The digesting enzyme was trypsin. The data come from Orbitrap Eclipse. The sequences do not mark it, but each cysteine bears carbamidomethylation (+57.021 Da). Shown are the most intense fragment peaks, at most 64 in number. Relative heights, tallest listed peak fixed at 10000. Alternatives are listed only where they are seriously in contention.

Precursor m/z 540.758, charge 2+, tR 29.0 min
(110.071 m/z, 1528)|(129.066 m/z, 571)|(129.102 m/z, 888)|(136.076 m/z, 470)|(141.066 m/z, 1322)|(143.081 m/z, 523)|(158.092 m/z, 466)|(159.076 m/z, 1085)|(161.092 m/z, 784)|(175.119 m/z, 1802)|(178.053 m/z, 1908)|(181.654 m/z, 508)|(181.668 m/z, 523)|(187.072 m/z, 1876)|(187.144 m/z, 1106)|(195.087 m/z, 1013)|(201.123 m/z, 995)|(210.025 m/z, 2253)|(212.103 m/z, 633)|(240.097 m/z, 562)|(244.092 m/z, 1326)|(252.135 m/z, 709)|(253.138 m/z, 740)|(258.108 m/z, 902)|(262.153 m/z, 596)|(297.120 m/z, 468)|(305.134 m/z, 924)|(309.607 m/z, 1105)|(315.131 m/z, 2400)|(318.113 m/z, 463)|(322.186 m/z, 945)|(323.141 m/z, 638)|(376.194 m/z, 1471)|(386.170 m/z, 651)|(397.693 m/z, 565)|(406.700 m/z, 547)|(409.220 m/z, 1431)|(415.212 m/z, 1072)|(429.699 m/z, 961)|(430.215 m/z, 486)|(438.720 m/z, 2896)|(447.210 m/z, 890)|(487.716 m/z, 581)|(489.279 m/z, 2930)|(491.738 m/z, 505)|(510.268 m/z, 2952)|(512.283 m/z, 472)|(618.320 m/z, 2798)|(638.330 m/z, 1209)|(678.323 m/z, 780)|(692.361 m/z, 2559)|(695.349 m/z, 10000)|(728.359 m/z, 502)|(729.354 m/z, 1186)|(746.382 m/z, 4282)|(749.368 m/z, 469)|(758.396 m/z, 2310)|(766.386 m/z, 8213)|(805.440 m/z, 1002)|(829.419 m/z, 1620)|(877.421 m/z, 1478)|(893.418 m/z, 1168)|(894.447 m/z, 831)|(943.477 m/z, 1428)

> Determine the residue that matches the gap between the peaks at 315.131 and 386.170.
The difference is 71.039, which corresponds to alanine (A), residue mass 71.037.

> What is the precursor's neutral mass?
(m/z − 1.00728) × 2 = 1079.501 Da.

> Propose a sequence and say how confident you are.
- ADQAGQTSFR | confident

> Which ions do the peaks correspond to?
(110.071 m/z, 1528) [n/a]|(129.066 m/z, 571) [internal AG]|(129.102 m/z, 888) [n/a]|(136.076 m/z, 470) [n/a]|(141.066 m/z, 1322) [n/a]|(143.081 m/z, 523) [n/a]|(158.092 m/z, 466) [y1-NH3+]|(159.076 m/z, 1085) [a2+]|(161.092 m/z, 784) [n/a]|(175.119 m/z, 1802) [y1+]|(178.053 m/z, 1908) [n/a]|(181.654 m/z, 508) [n/a]|(181.668 m/z, 523) [n/a]|(187.072 m/z, 1876) [b2+]|(187.144 m/z, 1106) [n/a]|(195.087 m/z, 1013) [n/a]|(201.123 m/z, 995) [n/a]|(210.025 m/z, 2253) [n/a]|(212.103 m/z, 633) [n/a]|(240.097 m/z, 562) [n/a]|(244.092 m/z, 1326) [internal DQ]|(252.135 m/z, 709) [n/a]|(253.138 m/z, 740) [n/a]|(258.108 m/z, 902) [n/a]|(262.153 m/z, 596) [n/a]|(297.120 m/z, 468) [b3-H2O+]|(305.134 m/z, 924) [n/a]|(309.607 m/z, 1105) [n/a]|(315.131 m/z, 2400) [b3+]|(318.113 m/z, 463) [n/a]|(322.186 m/z, 945) [y2+]|(323.141 m/z, 638) [n/a]|(376.194 m/z, 1471) [n/a]|(386.170 m/z, 651) [b4+]|(397.693 m/z, 565) [n/a]|(406.700 m/z, 547) [n/a]|(409.220 m/z, 1431) [y3+]|(415.212 m/z, 1072) [n/a]|(429.699 m/z, 961) [n/a]|(430.215 m/z, 486) [n/a]|(438.720 m/z, 2896) [y8-H2O++]|(447.210 m/z, 890) [n/a]|(487.716 m/z, 581) [n/a]|(489.279 m/z, 2930) [n/a]|(491.738 m/z, 505) [n/a]|(510.268 m/z, 2952) [y4+]|(512.283 m/z, 472) [n/a]|(618.320 m/z, 2798) [n/a]|(638.330 m/z, 1209) [y5+]|(678.323 m/z, 780) [y6-NH3+]|(692.361 m/z, 2559) [n/a]|(695.349 m/z, 10000) [y6+]|(728.359 m/z, 502) [n/a]|(729.354 m/z, 1186) [n/a]|(746.382 m/z, 4282) [n/a]|(749.368 m/z, 469) [n/a]|(758.396 m/z, 2310) [n/a]|(766.386 m/z, 8213) [y7+]|(805.440 m/z, 1002) [n/a]|(829.419 m/z, 1620) [n/a]|(877.421 m/z, 1478) [y8-NH3+]|(893.418 m/z, 1168) [n/a]|(894.447 m/z, 831) [y8+]|(943.477 m/z, 1428) [n/a]
Probably co-isolated: STM(ox)QELNSR (2+, m/z 541.25): y2+ 262.153, y3+ 376.194, y4+ 489.279, y5+ 618.320, y6+ 746.382, y7+ 893.418